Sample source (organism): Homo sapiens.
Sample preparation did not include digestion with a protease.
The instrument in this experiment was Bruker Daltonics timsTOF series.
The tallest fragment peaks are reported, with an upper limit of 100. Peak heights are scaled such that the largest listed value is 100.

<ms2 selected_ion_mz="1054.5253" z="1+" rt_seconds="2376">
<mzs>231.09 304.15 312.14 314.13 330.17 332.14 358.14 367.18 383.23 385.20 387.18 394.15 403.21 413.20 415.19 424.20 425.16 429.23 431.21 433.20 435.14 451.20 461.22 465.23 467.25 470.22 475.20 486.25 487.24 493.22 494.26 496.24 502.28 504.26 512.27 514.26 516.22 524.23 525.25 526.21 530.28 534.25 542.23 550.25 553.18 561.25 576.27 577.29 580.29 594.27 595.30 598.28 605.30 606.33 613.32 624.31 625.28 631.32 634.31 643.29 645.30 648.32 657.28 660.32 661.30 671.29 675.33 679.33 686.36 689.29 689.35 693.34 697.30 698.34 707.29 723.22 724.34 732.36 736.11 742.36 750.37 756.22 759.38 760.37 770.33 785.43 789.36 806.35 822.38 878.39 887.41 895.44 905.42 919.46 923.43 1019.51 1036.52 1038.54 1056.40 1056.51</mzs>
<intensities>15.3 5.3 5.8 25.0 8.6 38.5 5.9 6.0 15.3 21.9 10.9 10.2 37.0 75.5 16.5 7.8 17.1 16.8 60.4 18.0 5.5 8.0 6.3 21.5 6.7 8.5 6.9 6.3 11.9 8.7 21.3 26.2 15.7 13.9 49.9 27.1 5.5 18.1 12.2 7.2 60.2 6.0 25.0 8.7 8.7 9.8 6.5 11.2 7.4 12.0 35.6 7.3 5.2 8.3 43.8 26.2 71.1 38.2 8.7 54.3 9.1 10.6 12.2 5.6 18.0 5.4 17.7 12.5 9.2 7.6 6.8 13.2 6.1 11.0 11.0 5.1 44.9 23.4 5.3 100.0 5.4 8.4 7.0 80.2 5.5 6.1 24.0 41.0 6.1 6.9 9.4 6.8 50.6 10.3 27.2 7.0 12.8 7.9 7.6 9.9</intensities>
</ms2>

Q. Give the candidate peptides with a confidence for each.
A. TETVVTEYL (confidence 0.99)

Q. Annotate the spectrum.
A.
424.20  y3+
525.25  y4+
624.31  y5+
231.09  b2+
332.14  b3+
431.21  b4+
530.28  b5+
631.32  b6+
760.37  b7+
923.43  b8+
413.20  b4-H2O+
512.27  b5-H2O+
613.32  b6-H2O+
742.36  b7-H2O+
905.42  b8-H2O+
304.15  a3+
403.21  a4+
502.28  a5+
732.36  a7+
895.44  a8+
1036.52  prec-H2O+
330.17  int(ETV)
394.15  int(TEY)
429.23  int(ETVV)
493.22  int(VTEY)